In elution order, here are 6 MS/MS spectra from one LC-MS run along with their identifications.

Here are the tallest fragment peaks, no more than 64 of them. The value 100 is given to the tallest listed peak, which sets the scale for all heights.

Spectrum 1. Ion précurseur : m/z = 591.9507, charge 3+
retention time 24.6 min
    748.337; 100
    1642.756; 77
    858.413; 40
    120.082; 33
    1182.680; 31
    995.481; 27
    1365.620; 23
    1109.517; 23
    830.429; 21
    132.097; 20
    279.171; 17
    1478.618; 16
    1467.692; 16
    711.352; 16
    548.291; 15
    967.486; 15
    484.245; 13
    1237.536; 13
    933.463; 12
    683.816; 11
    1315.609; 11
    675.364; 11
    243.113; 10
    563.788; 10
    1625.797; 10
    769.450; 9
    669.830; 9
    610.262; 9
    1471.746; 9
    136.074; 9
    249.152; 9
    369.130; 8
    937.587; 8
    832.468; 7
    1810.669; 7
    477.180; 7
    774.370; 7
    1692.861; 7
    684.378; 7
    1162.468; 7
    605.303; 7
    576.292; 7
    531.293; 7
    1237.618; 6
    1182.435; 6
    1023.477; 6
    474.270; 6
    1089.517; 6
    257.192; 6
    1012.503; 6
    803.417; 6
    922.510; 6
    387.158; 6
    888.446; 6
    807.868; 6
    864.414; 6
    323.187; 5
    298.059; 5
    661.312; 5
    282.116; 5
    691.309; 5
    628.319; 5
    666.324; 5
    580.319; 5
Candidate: YLDRYFHNQEEFL
Chance of being right: 99%
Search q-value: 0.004
Taxon: Homo sapiens
Fragment assignments: 120.082 F immonium; 136.074 Y immonium; 243.113 NQ internal; 279.171 y(2); 387.158 QEE internal; 548.291 b(4); 683.816 b(10)++; 711.352 b(5); 748.337 b(11)++; 830.429 a(6); 858.413 b(6); 967.486 a(7); 995.481 b(7); 1109.517 b(8); 1365.620 y(10)-NH3; 1478.618 b(11)-NH3; 1642.756 b(12)

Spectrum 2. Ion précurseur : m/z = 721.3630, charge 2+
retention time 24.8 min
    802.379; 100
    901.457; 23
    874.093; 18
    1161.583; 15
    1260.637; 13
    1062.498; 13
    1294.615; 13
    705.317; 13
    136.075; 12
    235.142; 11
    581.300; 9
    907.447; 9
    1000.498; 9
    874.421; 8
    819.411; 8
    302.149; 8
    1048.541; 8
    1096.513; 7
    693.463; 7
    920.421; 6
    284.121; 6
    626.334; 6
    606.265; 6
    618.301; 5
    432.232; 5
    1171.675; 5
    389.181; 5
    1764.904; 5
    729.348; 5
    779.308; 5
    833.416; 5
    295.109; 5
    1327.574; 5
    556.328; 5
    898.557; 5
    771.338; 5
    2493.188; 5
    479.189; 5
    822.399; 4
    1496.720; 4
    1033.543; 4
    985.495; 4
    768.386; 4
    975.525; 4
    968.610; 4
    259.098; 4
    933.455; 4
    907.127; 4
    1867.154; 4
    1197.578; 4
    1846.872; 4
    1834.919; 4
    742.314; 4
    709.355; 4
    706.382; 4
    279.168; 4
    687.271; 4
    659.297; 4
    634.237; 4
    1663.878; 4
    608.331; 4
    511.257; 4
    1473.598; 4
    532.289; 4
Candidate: FPGSEPLLGSPDPE
Chance of being right: 85%
Other contenders: GYVGFANLPNQVY (5%)
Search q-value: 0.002
Taxon: Homo sapiens
Fragment assignments for the first candidate: 302.149 b(3); 389.181 b(4); 985.495 b(10); 1197.578 b(12)

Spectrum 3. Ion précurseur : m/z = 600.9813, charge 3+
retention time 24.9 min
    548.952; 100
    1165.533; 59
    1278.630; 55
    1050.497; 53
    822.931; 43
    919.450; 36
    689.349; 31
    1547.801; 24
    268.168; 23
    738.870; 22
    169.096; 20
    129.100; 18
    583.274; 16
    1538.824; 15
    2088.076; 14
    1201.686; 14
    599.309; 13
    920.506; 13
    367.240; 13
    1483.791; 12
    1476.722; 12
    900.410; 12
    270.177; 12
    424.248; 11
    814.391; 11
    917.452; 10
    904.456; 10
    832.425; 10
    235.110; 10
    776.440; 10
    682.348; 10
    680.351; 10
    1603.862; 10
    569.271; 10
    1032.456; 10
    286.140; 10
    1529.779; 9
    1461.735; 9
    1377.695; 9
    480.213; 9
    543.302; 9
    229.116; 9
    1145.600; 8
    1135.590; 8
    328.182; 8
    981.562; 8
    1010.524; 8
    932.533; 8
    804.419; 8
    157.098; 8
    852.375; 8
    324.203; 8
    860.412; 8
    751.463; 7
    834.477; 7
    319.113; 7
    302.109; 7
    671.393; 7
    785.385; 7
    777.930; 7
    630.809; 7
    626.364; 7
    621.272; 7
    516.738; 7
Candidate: GVPAVVIDMSGLREKDD
Chance of being right: 99%
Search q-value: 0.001
Taxon: Homo sapiens
Fragment assignments: 129.100 a(2); 157.098 b(2); 169.096 PA internal; 268.168 VPA internal; 367.240 VPAV internal; 424.248 b(5); 516.738 y(9)-H2O++; 548.952 y(15)+++; 583.274 y(10)++; 630.809 y(11)-H2O++; 680.351 y(12)-H2O++; 689.349 y(12)++; 738.870 y(13)++; 751.463 b(8); 814.391 y(7)-H2O; 822.931 y(15)++; 832.425 y(7); 834.477 b(16)++; 919.450 y(8); 1032.456 y(9)-H2O; 1050.497 y(9); 1165.533 y(10); 1278.630 y(11); 1377.695 y(12); 1476.722 y(13); 1529.779 y(14)-H2O; 1547.801 y(14)

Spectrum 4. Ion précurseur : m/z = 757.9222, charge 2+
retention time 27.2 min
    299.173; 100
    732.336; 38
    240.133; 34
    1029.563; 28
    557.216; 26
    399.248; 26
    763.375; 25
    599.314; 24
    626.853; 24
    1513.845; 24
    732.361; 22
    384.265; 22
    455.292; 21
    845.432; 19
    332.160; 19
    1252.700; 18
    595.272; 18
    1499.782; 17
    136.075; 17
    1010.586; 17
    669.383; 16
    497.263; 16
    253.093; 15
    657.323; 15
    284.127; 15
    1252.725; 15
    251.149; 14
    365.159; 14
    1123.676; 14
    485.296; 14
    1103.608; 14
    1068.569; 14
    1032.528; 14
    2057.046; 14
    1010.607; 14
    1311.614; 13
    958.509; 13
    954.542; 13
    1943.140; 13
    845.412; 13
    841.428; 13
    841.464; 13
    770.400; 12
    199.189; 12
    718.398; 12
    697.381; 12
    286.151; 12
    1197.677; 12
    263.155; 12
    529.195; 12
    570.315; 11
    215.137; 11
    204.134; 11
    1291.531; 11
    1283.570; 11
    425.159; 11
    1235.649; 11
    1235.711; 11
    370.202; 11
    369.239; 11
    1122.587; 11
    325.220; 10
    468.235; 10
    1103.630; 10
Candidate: LANIAVDKANLEIM
Chance of being right: 99%
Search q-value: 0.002
Taxon: Homo sapiens
Fragment assignments: 299.173 b(3); 497.263 b(10)-NH3++; 626.853 b(12)++; 657.323 y(12)-NH3++; 697.381 b(7); 1010.586 b(10); 1032.528 y(9); 1103.608 y(10); 1123.676 b(11); 1235.649 b(12)-NH3; 1252.700 b(12)

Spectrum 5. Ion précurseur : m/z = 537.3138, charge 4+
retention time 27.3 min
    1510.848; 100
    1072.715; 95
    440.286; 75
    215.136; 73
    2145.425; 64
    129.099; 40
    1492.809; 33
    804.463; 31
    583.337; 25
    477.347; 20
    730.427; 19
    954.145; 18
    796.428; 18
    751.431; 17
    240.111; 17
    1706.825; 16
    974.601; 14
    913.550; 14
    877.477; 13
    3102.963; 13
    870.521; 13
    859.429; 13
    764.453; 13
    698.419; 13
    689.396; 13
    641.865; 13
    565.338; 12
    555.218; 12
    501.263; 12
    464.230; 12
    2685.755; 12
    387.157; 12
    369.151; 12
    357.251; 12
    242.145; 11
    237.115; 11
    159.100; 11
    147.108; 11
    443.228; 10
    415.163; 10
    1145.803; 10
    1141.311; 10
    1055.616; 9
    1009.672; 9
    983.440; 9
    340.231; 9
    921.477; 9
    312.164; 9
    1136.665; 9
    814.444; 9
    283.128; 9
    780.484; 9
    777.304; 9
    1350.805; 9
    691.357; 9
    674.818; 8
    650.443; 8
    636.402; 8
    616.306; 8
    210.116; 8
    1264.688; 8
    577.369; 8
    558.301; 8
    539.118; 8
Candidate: EQEWKIKLQVLDPVPKPV
Chance of being right: 90%
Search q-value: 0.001
Taxon: Homo sapiens
Fragment assignments: 215.136 y(2); 312.164 DPV internal; 369.151 b(3)-H2O; 387.157 b(3); 440.286 y(4); 555.218 b(4)-H2O; 583.337 b(9)-H2O++; 636.402 y(6); 641.865 b(10)++; 689.396 b(11)-H2O++; 698.419 b(11)++; 751.431 y(7); 796.428 b(6)-H2O; 804.463 b(13)++; 814.444 b(6); 1055.616 b(8); 1264.688 b(10)-H2O; 1492.809 b(12)-H2O; 1510.848 b(12)

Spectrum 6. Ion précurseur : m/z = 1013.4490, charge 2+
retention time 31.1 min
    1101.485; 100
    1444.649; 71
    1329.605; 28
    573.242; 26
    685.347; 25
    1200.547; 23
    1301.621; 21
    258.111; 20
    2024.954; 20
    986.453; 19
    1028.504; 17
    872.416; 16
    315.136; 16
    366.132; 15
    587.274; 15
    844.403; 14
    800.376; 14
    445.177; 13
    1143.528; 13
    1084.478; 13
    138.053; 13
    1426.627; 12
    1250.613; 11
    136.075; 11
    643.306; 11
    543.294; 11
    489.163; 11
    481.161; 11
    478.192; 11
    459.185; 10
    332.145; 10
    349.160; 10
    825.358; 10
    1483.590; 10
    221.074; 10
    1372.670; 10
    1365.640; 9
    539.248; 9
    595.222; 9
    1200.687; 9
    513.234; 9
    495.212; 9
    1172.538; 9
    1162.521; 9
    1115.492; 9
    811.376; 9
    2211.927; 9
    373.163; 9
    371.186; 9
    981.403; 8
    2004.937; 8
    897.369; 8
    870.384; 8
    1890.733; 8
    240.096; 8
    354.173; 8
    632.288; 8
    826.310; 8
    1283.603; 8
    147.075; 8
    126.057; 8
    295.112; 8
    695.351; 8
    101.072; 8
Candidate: WDDRWINDVEDSYGQQ
Chance of being right: 99%
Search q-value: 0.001
Taxon: Homo sapiens
Fragment assignments: 101.072 Q immonium; 136.075 Y immonium; 147.075 y(1); 258.111 y(2)-NH3; 315.136 y(3)-NH3; 332.145 y(3); 366.132 DSY internal; 478.192 y(4)-NH3; 495.212 y(4); 573.242 b(4); 826.310 y(7); 844.403 a(6); 872.416 b(6); 986.453 b(7); 1084.478 b(8)-NH3; 1101.485 b(8); 1172.538 a(9); 1200.547 b(9); 1329.605 b(10); 1426.627 b(11)-H2O; 1444.649 b(11)

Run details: Biological source: Homo sapiens. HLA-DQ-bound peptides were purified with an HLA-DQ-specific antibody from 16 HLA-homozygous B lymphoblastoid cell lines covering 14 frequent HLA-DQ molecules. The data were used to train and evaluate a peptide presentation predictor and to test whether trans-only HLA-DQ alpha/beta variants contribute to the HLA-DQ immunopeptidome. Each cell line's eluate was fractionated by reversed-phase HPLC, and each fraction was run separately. Experimental condition: run type: fraction series; strain: IHW09023; material: HLA-homozygous B lymphoblastoid cells; medium: RPMI with 15% fetal bovine serum and sodium pyruvate; extract: HLA-DQ-bound peptides (SPVL3 antibody affinity eluate); fraction: RP-HPLC fraction 23. These peptides were analyzed without prior protease digestion. Spectra from TripleTOF 5600.